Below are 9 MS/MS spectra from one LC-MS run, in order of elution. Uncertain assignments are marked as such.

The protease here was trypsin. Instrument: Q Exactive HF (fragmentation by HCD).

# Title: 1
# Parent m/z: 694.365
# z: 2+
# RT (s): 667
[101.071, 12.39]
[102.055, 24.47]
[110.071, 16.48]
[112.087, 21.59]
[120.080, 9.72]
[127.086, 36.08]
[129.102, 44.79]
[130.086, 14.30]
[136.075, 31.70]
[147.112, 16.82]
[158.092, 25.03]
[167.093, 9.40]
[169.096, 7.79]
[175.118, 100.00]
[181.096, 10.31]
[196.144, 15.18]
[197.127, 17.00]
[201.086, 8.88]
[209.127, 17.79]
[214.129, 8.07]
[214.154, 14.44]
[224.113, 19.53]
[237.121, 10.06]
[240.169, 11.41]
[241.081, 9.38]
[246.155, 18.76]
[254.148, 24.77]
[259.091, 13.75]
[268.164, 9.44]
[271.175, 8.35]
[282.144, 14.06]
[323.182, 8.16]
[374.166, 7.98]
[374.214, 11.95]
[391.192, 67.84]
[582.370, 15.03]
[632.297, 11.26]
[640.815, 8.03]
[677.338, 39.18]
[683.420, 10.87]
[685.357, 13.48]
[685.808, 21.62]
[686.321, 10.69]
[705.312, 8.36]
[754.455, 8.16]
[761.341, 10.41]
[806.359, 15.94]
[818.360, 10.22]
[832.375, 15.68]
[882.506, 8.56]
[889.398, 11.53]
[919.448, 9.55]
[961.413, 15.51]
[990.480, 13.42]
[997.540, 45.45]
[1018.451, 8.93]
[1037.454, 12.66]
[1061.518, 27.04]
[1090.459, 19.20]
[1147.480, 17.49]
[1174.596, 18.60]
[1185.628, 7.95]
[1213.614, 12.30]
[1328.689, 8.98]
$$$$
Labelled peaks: y1 +R (175.118); y3 +SE (391.192); y6 +AQD (705.312); y7 +T (806.359); y8 +I (919.448); y9 +A (990.480); y10 +A (1061.518); y11 +L (1174.596); b1 +[Carbamidomethyl]-R (214.129); b5 (582.370); b6 +T (683.420); b7 +A (754.455); b8 +Q (882.506); b9 +D (997.540); b11 +SE (1213.614); y1-NH3 (158.092); y3-NH3 (374.166); prec-H2O 2+ (685.357); imm(Q) (101.071); imm(E) (102.055); imm(R-NH3) (112.087)
Proposed sequence: [Carbamidomethyl]-RLAAITAQDSER, 0.85; alternatively other, 0.15
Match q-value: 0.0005

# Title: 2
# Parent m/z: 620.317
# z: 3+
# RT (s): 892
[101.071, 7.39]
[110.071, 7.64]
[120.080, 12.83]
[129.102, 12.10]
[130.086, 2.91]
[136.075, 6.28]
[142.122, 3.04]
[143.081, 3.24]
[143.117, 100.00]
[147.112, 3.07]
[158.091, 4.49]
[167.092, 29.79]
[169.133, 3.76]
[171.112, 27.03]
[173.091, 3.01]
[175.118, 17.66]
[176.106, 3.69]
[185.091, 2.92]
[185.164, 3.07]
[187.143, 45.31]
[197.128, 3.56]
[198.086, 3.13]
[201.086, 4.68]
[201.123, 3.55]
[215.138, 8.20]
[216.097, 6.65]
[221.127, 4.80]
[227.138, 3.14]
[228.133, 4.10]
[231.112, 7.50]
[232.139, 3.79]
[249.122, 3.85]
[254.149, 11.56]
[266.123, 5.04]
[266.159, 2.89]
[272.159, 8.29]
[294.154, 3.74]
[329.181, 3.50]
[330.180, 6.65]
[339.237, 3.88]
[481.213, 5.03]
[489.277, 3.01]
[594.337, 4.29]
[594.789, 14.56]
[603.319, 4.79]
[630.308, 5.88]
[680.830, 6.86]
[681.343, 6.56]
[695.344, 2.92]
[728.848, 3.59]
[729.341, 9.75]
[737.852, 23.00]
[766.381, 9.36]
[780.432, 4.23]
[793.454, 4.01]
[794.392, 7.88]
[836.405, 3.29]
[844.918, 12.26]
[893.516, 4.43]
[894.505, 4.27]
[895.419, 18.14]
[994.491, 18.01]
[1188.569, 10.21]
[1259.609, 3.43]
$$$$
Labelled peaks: y1 +R (175.118); y4 +SNI (489.277); y5 +N (603.319); y6 +Y (766.381); y7 +E (895.419); y8 +V (994.491); y9 +H[Carbamidomethyl] (1188.569); y9 2+ (594.789); y10 +A (1259.609); y10 2+ (630.308); y11 2+ +T (680.830); y12 2+ +N (737.852); y13 2+ +I (794.392); y14 2+ +T (844.918); b2 +GI (171.112); b3 +T (272.159); y1-NH3 (158.091); y12-H2O 2+ (728.848); y14-NH3 2+ (836.405); b3-H2O (254.149); a2 (143.117); internal-TA (173.091); internal-IT-CO (187.143); internal-IT-H2O (197.128); internal-NT-H2O (198.086); internal-IT (215.138); internal-NT (216.097); internal-IN (228.133); internal-AH[Carbamidomethyl] (266.123); internal-H[Carbamidomethyl]V-CO (266.159); internal-H[Carbamidomethyl]V (294.154); internal-TIN (329.181); internal-NTAH[Carbamidomethyl] (481.213); imm(H) (110.071); imm(Y) (136.075)
Proposed sequence: GITINTAH[Carbamidomethyl]VEYNSNIR, 0.75; alternatively other, 0.25

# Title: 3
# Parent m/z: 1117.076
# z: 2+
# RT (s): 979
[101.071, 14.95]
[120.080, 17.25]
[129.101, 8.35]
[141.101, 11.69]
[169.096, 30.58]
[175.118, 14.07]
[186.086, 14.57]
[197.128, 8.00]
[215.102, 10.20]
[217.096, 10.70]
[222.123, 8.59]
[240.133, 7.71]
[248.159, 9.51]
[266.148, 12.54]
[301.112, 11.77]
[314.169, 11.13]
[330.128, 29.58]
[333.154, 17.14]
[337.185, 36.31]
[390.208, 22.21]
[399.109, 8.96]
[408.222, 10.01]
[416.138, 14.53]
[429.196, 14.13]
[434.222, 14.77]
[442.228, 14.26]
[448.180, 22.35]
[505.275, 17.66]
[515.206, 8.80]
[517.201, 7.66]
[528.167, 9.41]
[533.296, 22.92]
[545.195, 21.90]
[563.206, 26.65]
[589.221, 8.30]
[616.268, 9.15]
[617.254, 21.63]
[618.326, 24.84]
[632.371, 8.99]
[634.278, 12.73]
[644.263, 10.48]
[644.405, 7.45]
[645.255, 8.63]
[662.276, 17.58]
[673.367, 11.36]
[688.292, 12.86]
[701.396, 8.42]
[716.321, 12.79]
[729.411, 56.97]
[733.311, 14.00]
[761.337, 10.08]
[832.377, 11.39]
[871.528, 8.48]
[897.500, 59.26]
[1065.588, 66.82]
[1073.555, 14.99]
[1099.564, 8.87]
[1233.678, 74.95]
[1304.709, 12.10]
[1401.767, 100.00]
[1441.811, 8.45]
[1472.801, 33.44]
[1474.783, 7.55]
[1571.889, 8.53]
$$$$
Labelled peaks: y2 +TK (248.159); y3 +E[Carbamidomethyl] (434.222); y6 +PVV (729.411); y8 +PA (897.500); y10 +PA (1065.588); y12 +PA (1233.678); y13 +A (1304.709); y14 +P (1401.767); y15 +A (1472.801); b3 +FGQ (333.154); b4 +D (448.180); b5 +D (563.206); b6 +V (662.276); b7 +V (761.337); b8 +A (832.377); y1-H2O (129.101); b5-H2O (545.195); b6-H2O (644.263); b6-NH3 (645.255); a6 (634.278); internal-AP-CO (141.101); internal-AP (169.096); internal-GQ (186.086); internal-PV (197.128); internal-DV (215.102); internal-APA (240.133); internal-PAP (266.148); internal-GQD (301.112); internal-DVV (314.169); internal-DDV (330.128); internal-APAP (337.185); internal-GQDD (416.138); internal-DDVV (429.196); internal-PAPAPA (505.275); imm(Q) (101.071); imm(F) (120.080)
Proposed sequence: FGQDDVVAPAPAPAPAPVVE[Carbamidomethyl]TK, 0.90
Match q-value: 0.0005

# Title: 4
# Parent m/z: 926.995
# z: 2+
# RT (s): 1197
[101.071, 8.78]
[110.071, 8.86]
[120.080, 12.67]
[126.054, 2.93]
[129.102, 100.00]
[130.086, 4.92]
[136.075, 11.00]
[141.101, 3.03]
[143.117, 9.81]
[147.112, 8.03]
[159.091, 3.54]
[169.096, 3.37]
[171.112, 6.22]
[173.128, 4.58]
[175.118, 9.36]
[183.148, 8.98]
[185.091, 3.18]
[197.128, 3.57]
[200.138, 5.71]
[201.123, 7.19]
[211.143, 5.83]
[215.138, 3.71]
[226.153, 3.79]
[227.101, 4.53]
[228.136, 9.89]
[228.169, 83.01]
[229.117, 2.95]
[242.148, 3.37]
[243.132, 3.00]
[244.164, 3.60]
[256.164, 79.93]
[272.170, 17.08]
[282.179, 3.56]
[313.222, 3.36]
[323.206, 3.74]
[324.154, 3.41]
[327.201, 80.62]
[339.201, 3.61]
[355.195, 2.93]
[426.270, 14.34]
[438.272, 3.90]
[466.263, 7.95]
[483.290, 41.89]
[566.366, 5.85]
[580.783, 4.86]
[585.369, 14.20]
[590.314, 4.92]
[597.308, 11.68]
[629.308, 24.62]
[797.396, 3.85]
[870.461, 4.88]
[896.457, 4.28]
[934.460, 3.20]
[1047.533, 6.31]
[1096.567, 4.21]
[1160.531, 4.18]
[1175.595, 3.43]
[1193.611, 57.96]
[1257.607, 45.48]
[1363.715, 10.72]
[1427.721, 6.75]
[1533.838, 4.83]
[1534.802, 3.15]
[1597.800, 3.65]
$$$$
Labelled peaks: y1 +R (175.118); y2 +P (272.170); y5 +LSI (585.369); y8 +SM[Oxidation]D (934.460); y10 2+ +PE (580.783); y11 +P (1257.607); y11 2+ (629.308); y13 +GL (1427.721); b2 +[Carbamidomethyl]-VV (256.164); b3 +A (327.201); b4 +V (426.270); b5 +G (483.290); y8-CH4SO (870.461); y11-CH4SO (1193.611); y11-CH4SO 2+ (597.308); y13-CH4SO (1363.715); a1 (129.102); a2 (228.169); internal-VA-CO (143.117); internal-VA (171.112); internal-LS-CO (173.128); internal-LP-CO (183.148); internal-LS (201.123); internal-LP (211.143); internal-PE (227.101); internal-DL (229.117); internal-PPE (324.154)
Proposed sequence: [Carbamidomethyl]-VVAVGLPPESM[Oxidation]DLSIPR, 0.70; alternatively other, 0.30

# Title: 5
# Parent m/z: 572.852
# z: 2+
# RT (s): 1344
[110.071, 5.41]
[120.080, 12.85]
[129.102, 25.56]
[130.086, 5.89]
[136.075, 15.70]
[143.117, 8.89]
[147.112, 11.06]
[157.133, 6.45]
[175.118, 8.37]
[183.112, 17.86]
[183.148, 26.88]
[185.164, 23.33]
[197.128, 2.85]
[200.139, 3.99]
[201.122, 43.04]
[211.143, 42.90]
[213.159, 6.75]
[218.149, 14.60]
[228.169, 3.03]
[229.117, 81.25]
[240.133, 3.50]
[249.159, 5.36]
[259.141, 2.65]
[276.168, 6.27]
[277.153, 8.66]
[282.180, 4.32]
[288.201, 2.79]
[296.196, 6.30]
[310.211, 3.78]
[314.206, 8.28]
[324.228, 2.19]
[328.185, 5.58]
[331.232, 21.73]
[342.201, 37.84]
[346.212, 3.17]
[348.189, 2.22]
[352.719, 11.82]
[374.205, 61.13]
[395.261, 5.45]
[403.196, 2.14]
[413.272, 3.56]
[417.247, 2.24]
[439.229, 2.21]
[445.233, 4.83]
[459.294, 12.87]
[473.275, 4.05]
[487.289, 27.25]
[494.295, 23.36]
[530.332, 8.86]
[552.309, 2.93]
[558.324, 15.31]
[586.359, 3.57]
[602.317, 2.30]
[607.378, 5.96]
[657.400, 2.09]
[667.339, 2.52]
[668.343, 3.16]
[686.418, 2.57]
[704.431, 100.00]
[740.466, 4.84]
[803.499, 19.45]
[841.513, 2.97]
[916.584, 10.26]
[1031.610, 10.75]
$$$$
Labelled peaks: y1 +K (147.112); y2 +A (218.149); y3 +L (331.232); y4 +Y (494.295); y5 +L (607.378); y6 +P (704.431); y6 2+ (352.719); y7 +V (803.499); y8 +I (916.584); y9 +D (1031.610); b2 +ID (229.117); b3 +I (342.201); y1-H2O (129.102); y1-NH3 (130.086); y2-H2O (200.139); a2 (201.122); a3 (314.206); internal-PL-CO (183.148); internal-IV-CO (185.164); internal-VP (197.128); internal-PL (211.143); internal-IV (213.159); internal-LY-CO (249.159); internal-LY (277.153); internal-IVP (310.211); internal-DIV (328.185); internal-YLA (348.189); internal-PLY (374.205); internal-VPLY (473.275); internal-PLYL (487.289); internal-PLYLA (558.324); imm(Y) (136.075)
Proposed sequence: IDIVPLYLAK, 0.99
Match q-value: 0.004

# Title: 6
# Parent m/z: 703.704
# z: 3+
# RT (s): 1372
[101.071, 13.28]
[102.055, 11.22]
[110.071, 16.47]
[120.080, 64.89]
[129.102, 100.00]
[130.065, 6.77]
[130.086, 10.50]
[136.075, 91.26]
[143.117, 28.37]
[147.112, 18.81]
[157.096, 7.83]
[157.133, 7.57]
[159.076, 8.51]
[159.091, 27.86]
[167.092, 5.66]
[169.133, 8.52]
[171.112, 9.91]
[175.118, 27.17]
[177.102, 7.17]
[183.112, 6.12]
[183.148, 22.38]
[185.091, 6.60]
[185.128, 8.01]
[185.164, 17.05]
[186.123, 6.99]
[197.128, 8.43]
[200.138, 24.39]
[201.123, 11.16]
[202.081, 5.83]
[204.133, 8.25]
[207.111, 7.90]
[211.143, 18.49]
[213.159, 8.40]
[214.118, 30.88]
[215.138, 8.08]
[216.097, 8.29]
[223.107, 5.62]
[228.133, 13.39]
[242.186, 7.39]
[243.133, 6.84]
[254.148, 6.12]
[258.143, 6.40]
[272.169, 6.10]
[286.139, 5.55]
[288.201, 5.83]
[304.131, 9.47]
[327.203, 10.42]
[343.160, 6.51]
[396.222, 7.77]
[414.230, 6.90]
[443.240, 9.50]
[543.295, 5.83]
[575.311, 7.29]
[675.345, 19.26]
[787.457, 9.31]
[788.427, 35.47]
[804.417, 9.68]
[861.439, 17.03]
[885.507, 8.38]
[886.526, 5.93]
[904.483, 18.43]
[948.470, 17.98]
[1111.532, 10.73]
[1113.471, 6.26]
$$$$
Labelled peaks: y1 +K (147.112); y5 (575.311); y8 +GAT (804.417); y9 +G (861.439); y10 +S (948.470); y11 +Y (1111.532); b1 +[Carbamidomethyl]-V (157.096); b2 +G (214.118); b3 +I (327.203); b4 +S (414.230); b6 +FN (675.345); b7 +L (788.427); y1-NH3 (130.086); b4-H2O (396.222); b5-H2O (543.295); a1 (129.102); a2 (186.123); internal-GI-CO (143.117); internal-GI (171.112); internal-IS-H2O (183.112); internal-LP-CO (183.148); internal-NL-CO (200.138); internal-IS (201.123); internal-NS (202.081); internal-LP (211.143); internal-TN (216.097); internal-NL (228.133); internal-GIS (258.143); imm(Q) (101.071); imm(F) (120.080); imm(Y) (136.075)
Proposed sequence: [Carbamidomethyl]-VGISFNLPLYSGGATNSQVK, 0.65; alternatively [Carbamidomethyl]-VGLSFNLPLYSGGATNSQVK, 0.25

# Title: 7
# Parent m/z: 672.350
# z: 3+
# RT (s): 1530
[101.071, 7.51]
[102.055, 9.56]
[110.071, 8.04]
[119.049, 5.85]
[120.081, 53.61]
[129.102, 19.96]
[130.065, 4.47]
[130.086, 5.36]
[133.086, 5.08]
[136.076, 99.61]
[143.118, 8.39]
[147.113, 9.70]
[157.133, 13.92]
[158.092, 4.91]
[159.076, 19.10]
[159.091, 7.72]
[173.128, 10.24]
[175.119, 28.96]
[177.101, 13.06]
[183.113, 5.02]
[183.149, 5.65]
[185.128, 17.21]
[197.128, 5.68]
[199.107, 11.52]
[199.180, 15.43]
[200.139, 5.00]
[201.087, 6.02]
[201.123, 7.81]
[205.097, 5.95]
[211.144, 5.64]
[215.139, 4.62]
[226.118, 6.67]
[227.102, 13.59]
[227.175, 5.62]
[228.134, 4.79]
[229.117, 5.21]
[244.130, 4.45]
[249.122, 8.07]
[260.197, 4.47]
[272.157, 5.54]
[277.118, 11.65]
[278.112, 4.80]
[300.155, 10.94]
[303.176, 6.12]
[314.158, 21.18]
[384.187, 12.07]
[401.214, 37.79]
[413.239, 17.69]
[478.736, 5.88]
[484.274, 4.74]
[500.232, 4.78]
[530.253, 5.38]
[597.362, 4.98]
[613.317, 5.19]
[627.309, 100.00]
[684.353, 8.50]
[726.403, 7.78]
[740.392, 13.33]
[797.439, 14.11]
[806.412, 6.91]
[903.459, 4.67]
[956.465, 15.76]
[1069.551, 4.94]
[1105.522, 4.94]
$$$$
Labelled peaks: y1 +R (175.119); y3 +PE (401.214); y4 +E (530.253); y5 +P (627.309); y5 2+ (314.158); y6 +I (740.392); y7 +Y (903.459); y9 +DS (1105.522); b3 +[Carbamidomethyl]-IIE (413.239); b5 +LA (597.362); b6 +E (726.403); b7 +A (797.439); y1-NH3 (158.092); y3-NH3 (384.187); a1 (143.118); internal-LA-CO (157.133); internal-IP-CO (183.149); internal-LA (185.128); internal-PE-CO (199.107); internal-AE (201.087); internal-LD-CO (201.123); internal-IP (211.144); internal-PE (227.102); internal-LD (229.117); internal-ALD (300.155); imm(E) (102.055); imm(Y) (136.076)
Proposed sequence: [Carbamidomethyl]-IIELAEALDSYIPEPER, 0.50; alternatively IIE[Carbamidomethyl]LAEALDSYIPEPER, 0.25; alternatively other, 0.25

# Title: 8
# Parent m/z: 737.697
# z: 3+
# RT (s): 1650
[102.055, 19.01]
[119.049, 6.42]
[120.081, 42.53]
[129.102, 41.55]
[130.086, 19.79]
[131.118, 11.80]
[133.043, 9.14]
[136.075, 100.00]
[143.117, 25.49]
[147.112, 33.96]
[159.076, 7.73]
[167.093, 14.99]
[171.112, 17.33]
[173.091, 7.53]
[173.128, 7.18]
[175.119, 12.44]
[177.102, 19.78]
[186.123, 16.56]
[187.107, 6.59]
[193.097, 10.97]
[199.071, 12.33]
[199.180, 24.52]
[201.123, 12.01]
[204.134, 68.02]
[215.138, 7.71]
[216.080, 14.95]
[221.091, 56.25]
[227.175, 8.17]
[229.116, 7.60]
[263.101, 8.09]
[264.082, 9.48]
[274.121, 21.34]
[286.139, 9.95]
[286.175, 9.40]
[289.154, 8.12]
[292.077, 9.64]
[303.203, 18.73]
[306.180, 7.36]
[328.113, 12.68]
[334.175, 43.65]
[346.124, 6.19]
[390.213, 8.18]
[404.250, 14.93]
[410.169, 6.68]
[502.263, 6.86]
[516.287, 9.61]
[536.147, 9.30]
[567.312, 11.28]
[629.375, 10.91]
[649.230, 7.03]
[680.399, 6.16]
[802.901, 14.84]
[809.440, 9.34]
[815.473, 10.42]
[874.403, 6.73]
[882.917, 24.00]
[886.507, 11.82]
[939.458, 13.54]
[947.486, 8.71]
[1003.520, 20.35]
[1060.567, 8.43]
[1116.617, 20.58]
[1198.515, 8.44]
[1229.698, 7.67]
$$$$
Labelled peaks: y1 +K (147.112); y2 +G (204.134); y3 +V (303.203); y4 +T (404.250); y5 +Y (567.312); y6 +I (680.399); y7 +E (809.440); y8 +H[Carbamidomethyl] (1003.520); y8 2+ (502.263); y13 2+ (802.901); y14 2+ +C[Carbamidomethyl] (882.917); y15 2+ +I (939.458); b2 +YG (221.091); b3 +I (334.175); y1-H2O (129.102); y1-NH3 (130.086); y2-H2O (186.123); y2-NH3 (187.107); y3-NH3 (286.175); y14-NH3 2+ (874.403); a2 (193.097); a3 (306.180); internal-GI-CO (143.117); internal-GI (171.112); internal-TV-CO (173.128); internal-II-CO (199.180); internal-TV (201.123); internal-II (227.175); internal-DL (229.116); internal-C[Carbamidomethyl]M-CO (264.082); internal-IC[Carbamidomethyl] (274.121); internal-C[Carbamidomethyl]M (292.077); internal-C[Carbamidomethyl]MED (536.147); imm(E) (102.055); imm(C(cam)) (133.043); imm(Y) (136.075)
Proposed sequence: YGIIC[Carbamidomethyl]MEDLIH[Carbamidomethyl]EIYTVGK, 0.90
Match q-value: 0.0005; Source protein: Large ribosomal subunit protein uL30 (RPL7, P18124); Location: 182-199; Species: Homo sapiens

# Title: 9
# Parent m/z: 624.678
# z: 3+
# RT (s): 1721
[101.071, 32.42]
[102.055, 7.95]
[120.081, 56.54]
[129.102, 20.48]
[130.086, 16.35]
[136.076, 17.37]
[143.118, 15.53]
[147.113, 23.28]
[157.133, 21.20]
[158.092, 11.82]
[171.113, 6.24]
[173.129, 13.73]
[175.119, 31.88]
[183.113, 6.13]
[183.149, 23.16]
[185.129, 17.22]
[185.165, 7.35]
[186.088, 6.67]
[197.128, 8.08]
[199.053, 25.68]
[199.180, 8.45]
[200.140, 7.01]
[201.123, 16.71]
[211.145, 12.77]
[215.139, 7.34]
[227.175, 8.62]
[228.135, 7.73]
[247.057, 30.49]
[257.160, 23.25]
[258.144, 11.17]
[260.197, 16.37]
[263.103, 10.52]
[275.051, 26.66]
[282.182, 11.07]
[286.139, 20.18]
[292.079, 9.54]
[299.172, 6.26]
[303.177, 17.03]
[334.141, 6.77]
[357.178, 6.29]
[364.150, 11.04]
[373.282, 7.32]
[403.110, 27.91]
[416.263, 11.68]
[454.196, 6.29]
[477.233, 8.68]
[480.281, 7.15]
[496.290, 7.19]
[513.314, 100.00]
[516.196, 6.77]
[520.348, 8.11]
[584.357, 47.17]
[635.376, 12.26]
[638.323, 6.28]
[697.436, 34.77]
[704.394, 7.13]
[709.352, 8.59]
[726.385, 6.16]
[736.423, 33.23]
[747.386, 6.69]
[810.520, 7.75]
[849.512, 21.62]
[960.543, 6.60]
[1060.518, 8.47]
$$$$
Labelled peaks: y1 +R (175.119); y3 +AG (303.177); y4 +I (416.263); y5 +P (513.314); y5 2+ (257.160); y6 +A (584.357); y7 +L (697.436); y8 +L (810.520); b3 +DGL (286.139); b4 +A (357.178); b8 (726.385); y1-NH3 (158.092); y5-NH3 (496.290); b5-NH3 (454.196); b7-NH3 (638.323); b8-NH3 (709.352); a3 (258.144); internal-LAP (282.182); internal-LAN (299.172); internal-AFD (334.141); imm(F) (120.081)
Proposed sequence: DGLANLAAFDALLAPIAGR at M+3, 0.65; alternatively DGLAN[Deamidated]LAAFDALLAPIAGR at M+2, 0.25